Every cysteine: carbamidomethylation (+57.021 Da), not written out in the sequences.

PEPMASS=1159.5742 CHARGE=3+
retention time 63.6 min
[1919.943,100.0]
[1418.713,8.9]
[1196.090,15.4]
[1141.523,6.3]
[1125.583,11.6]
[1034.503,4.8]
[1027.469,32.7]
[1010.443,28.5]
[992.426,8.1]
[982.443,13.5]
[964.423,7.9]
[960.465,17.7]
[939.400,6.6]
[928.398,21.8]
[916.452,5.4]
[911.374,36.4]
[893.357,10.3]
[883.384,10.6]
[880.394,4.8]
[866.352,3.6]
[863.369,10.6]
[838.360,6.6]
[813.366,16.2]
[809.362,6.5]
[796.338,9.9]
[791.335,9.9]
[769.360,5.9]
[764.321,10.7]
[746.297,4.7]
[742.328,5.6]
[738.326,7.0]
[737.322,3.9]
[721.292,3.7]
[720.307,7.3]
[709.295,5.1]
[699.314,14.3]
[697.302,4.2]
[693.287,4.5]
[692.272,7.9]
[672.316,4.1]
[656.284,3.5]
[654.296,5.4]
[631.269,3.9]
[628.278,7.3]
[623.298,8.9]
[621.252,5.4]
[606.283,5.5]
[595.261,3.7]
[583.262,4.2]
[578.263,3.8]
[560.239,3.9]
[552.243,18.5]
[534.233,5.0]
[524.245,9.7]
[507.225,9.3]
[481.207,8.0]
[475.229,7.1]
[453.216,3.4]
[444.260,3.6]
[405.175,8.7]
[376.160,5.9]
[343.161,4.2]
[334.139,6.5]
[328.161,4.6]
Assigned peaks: 1034.503 y9, 1418.713 y13, 1919.943 y18, 960.465 y18++, 1196.090 y22++, 343.161 b4, 405.175 GFAE internal
Potential peptides: {"AAEALADPAEFPNLFPGFAEALEAEKEAEVMAK": 0.60}

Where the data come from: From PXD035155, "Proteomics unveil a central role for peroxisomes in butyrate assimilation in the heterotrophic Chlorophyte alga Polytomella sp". Organism of origin: Polytomella sp. SAG 198.80. The sample: strain: SAG 198.80; material: cells; medium: HAP medium with acetate (1 gC/L); time: exponential growth phase. Protease: trypsin. Spectra were acquired on Q Exactive HF.